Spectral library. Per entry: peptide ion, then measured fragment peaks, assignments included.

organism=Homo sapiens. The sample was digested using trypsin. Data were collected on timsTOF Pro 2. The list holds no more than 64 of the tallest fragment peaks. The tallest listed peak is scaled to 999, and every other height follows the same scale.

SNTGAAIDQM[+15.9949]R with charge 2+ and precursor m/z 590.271
196.230 47
230.111 60 int. TGA
289.150 43
304.117 35
344.162 36
352.125 50
369.218 54
395.167 52
413.181 103 b_5-H2O
431.185 102 b_5
450.211 144 y_3
456.216 45
457.740 61
472.784 59
477.141 57
481.729 67
486.224 40
490.243 103
494.243 101
505.236 50
510.260 45
516.256 79
531.177 55
538.251 133
559.261 100
565.237 172 y_4
573.268 92
582.266 66
595.326 65
598.268 67
614.323 93 y_5-CH4SO
616.304 54
647.360 53
663.301 48
675.000 69
678.326 799 y_5
685.367 188
707.344 72
724.991 38
749.356 999 y_6
749.926 33
751.039 32
753.303 57
756.397 68 y_7-CH4SO
760.370 53
790.418 64
804.353 54
813.418 270 y_8-CH4SO
820.368 85
860.422 45
864.361 31
877.412 671 y_8
878.341 62
914.507 150
978.463 45 y_9
979.469 277
981.456 90
988.396 92 b_10-NH3
1031.164 59
1067.455 51
1161.520 143
1180.503 105
1188.545 54
1213.539 40
How sure: 99%